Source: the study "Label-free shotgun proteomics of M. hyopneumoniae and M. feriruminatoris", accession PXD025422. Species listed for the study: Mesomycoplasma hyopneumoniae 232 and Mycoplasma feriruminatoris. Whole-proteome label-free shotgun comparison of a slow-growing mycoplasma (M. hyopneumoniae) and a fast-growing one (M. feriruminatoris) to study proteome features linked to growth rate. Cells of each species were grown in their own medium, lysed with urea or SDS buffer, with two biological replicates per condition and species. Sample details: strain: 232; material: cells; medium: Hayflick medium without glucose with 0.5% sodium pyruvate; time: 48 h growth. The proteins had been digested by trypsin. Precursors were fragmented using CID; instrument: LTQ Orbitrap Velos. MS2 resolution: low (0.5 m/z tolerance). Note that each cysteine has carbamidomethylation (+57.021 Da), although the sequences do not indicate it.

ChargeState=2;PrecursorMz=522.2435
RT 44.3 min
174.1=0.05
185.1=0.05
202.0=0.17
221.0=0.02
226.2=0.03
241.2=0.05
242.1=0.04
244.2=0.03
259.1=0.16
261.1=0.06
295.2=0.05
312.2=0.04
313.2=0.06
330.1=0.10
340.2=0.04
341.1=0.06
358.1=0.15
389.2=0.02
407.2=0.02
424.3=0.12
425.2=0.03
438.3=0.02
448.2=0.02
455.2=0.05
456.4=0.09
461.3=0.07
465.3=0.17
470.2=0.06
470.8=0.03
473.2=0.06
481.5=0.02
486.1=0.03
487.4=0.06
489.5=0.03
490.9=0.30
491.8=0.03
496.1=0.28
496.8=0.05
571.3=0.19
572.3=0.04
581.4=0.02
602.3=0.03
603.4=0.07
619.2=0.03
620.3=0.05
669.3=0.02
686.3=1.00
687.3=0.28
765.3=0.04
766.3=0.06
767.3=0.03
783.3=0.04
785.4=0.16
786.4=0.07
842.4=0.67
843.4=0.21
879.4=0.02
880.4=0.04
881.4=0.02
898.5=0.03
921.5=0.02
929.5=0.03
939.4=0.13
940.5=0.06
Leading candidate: NSGVDFYNK 99%
Elemental formula: C46H66N12O16; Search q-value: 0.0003; Observed mass: 1042.472 Da; Residues whose order the peaks leave open: N8-K9
Labelled peaks: 261.1 y(2); 424.3 y(3); 571.3 y(4); 686.3 y(5); 785.4 y(6); 842.4 y(7); 929.5 y(8); 465.3 y(8)(2+); 202.0 b(2); 259.1 b(3); 358.1 b(4); 473.2 b(5); 620.3 b(6); 783.3 b(7); 407.2 y(3)-17; 669.3 y(5)-17; 456.4 y(8)-18(2+); 185.1 b(2)-17; 340.2 b(4)-18; 341.1 b(4)-17; 455.2 b(5)-18; 602.3 b(6)-18; 765.3 b(7)-18; 766.3 b(7)-17; 879.4 b(8)-18; 174.1 a(2); 330.1 a(4); 425.2 y(3)+i; 572.3 y(4)+i; 687.3 y(5)+i; 786.4 y(6)+i; 843.4 y(7)+i